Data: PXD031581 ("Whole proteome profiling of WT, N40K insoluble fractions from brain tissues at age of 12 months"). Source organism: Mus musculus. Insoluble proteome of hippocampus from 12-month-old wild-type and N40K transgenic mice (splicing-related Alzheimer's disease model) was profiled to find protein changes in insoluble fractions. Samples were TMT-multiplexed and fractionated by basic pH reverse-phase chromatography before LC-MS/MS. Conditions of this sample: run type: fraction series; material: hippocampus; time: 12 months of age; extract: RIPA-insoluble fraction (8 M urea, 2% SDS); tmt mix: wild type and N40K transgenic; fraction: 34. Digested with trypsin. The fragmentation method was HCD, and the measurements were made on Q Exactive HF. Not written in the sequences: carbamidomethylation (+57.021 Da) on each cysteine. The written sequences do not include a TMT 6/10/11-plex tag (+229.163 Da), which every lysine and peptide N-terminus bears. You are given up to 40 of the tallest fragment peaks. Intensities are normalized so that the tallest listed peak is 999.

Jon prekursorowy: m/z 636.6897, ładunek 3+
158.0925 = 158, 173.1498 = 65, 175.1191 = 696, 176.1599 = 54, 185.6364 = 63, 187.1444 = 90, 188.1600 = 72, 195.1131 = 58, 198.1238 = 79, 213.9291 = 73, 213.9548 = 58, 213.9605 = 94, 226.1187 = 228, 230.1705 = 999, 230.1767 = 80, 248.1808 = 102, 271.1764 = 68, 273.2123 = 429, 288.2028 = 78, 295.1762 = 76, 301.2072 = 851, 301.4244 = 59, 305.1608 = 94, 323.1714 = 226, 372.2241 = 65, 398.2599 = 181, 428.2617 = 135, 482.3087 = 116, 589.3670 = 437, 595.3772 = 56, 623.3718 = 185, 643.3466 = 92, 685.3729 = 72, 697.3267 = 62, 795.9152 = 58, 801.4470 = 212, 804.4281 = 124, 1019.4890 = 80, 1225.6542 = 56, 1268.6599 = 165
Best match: APPQPSGSRPDTVTLR - 90%
Modifications: only the fixed ones; Elemental formula: C79[13C]4H139N24[15N]O26; Calculated mass: 1907.0428 Da; Error: +2.4 ppm; Matched intensity: 78%; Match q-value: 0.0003; Source protein: Rho GTPase-activating protein 33 (Arhgap33, Q80YF9); Residues: 641-656; Taxon: Mus musculus; Precursor neutral mass: 1907.047 Da; Order taken from the database: P3-Q4, P5-R9, P10-D11, T12-T14
Matched peaks: {"230.1705": "intact tag", "301.2072": "b1", "175.1191": "y1", "589.3670": "y5", "273.2123": "a1", "226.1187": "int(PQ)", "323.1714": "int(PPQ)", "801.4470": "y7", "623.3718": "b4", "398.2599": "b2", "1268.6599": "y12-NH3", "158.0925": "y1-NH3", "804.4281": "y15++", "643.3466": "y12++", "198.1238": "int(PQ-CO)", "288.2028": "y2", "271.1764": "y2-NH3", "372.2241": "y3-NH3", "195.1131": "int(PP)", "795.9152": "y15-NH3++", "595.3772": "a4"}